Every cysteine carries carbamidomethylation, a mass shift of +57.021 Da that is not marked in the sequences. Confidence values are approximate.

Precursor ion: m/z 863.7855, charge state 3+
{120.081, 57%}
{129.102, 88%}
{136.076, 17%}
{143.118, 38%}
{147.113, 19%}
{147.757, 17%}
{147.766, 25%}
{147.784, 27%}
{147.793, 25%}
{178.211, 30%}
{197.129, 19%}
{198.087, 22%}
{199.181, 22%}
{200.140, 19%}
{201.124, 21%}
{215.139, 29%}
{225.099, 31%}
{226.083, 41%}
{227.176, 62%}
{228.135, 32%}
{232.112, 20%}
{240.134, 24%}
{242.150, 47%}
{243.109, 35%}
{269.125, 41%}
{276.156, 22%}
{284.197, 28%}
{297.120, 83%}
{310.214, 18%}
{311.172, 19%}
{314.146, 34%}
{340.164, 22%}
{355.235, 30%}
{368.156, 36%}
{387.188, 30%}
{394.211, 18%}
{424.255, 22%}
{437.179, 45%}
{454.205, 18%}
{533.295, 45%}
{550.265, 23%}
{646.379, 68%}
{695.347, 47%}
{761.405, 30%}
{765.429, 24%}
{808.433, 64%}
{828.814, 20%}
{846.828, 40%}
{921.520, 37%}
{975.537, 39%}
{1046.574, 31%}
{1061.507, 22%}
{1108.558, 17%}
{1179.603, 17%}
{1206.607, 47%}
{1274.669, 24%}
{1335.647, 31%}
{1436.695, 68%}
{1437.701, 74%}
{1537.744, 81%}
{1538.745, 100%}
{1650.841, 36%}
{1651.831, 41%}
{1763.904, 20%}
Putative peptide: QNAASIAGLLLTTECAITDIKEEK - 99%
PTMs: only the fixed ones | Elemental formula: C110H189N29O40S | Mass error: -0.8 ppm | Matched intensity: 68%
Explained peaks: 147.113 [y1] | 276.156 [y2] | 533.295 [y4] | 646.379 [y5] | 761.405 [y6] | 975.537 [y8] | 1046.574 [y9] | 1206.607 [y10] | 1335.647 [y11] | 1436.695 [y12] | 1537.744 [y13] | 1650.841 [y14] | 1763.904 [y15] | 243.109 [b2] | 314.146 [b3] | 129.102 [y1-H2O] | 387.188 [y3-H2O] | 225.099 [b2-H2O] | 226.083 [b2-NH3] | 297.120 [b3-NH3] | 368.156 [b4-NH3] | 454.205 [b5-H2O] | 695.347 [b8-H2O] | 808.433 [b9-H2O] | 921.520 [b10-H2O] | 197.129 [internal LT-H2O] | 199.181 [internal LL-CO] | 201.124 [internal SI] | 215.139 [internal LT] | 227.176 [internal LL] | 242.150 [internal IAG] | 284.197 [internal GLL] | 355.235 [internal IAGL] | 1437.701 [y12+i] | 1538.745 [y13+i] | 1651.831 [y14+i]

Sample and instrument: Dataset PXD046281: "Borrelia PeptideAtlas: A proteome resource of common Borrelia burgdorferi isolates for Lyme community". The specimen is from Borreliella burgdorferi. Recorded for this sample: run type: fraction series; strain: B31-5A4; extract: total proteome, high pH reversed-phase fractionation; fraction: fraction 7.